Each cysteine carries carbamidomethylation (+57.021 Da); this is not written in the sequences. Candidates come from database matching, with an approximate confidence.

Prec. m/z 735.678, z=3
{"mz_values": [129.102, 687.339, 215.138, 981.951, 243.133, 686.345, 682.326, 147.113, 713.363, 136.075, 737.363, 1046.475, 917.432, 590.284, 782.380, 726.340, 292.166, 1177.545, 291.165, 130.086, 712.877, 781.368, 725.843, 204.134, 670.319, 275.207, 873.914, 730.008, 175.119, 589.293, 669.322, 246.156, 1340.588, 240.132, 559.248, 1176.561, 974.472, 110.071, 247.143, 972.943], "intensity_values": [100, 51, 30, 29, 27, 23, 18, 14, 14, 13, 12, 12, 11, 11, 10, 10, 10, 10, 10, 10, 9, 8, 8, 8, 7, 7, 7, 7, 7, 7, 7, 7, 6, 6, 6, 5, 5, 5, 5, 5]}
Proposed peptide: IEESGNDEARVEGQATDEKK
Reliability: 0.90
Modified residues: none | Elemental formula: C88H145N27O39 | Calculated monoisotopic mass: 2204.0193 Da | Explained intensity: 46% | Bonds covered: 6 of 19 | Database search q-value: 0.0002 | Species: Homo sapiens | Precursor neutral mass: 2204.012 Da
Fragment ions: 147.113 = y1, 275.207 = y2, 873.914 = y16++, 917.432 = y17++, 981.951 = y18++, 1046.475 = y19++, 243.133 = b2, 129.102 = y1-H2O, 130.086 = y1-NH3, 972.943 = y18-H2O++, 215.138 = a2, 730.008 = p-NH3+++

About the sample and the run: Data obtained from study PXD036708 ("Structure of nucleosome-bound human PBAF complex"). Species sampled: Homo sapiens. Recorded for this sample: strain: Expi293F; material: purified recombinant PBAF complex bound to acetylated nucleosome; treatment: DSS cross-linking with ADP-BeF3. Proteins were subjected to digestion with trypsin. Instrument: Q Exactive; fragmentation: HCD.